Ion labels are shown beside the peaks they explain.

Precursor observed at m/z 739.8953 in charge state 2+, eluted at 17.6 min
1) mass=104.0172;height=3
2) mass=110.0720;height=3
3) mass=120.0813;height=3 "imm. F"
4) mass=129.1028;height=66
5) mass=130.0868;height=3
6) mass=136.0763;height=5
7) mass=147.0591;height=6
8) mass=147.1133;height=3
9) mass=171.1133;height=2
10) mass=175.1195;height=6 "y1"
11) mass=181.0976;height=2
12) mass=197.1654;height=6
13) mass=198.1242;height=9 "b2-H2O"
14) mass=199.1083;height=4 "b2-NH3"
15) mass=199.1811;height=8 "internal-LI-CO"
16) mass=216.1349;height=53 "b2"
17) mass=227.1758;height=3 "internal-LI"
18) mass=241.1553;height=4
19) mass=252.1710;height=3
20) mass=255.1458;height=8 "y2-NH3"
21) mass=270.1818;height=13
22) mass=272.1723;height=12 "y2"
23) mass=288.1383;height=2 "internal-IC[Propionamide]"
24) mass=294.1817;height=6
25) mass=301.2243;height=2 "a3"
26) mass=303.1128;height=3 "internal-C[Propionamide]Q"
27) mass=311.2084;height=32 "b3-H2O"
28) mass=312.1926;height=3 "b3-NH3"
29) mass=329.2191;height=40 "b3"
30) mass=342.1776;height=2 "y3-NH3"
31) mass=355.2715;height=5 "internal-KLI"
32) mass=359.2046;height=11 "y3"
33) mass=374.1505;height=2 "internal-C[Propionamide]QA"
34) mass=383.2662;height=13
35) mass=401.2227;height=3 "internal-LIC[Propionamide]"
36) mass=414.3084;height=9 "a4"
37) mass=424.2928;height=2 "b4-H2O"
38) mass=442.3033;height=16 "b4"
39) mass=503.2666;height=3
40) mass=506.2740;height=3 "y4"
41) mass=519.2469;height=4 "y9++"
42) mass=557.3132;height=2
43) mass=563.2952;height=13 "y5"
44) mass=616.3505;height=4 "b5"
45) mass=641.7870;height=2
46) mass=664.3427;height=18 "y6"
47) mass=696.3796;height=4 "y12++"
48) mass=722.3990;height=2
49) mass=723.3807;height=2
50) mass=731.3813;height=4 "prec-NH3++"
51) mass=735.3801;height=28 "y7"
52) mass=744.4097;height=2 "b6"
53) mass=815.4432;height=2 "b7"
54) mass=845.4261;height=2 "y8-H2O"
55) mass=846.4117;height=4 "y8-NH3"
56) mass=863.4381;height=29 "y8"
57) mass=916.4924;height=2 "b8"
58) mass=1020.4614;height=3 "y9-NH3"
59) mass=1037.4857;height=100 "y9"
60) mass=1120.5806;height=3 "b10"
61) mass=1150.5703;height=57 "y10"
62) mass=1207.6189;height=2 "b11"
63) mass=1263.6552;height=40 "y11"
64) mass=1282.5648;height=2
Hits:
1. SKLIC[Propionamide]QATGFSPR, high
PTMs: propionamide on C5; Elemental formula: C64H107N19O19S; Monoisotopic mass: 1477.7711 Da; Precursor error: +3.3 ppm; Explained intensity: 79%; Neutral mass: 1477.776 Da; Order not fixed by the main ion series: none

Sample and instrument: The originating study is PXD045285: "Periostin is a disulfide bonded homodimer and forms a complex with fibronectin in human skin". The analysed material came from Homo sapiens. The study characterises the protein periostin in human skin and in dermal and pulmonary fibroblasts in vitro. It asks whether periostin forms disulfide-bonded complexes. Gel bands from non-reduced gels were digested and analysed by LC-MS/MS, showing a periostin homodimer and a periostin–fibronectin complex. Sample conditions: material: pulmonary fibroblasts; fraction: gel band 7; extract: silver-stained gel band, in-gel tryptic digest. The digestion used trypsin. Recorded with HCD fragmentation (instrument: Orbitrap Eclipse).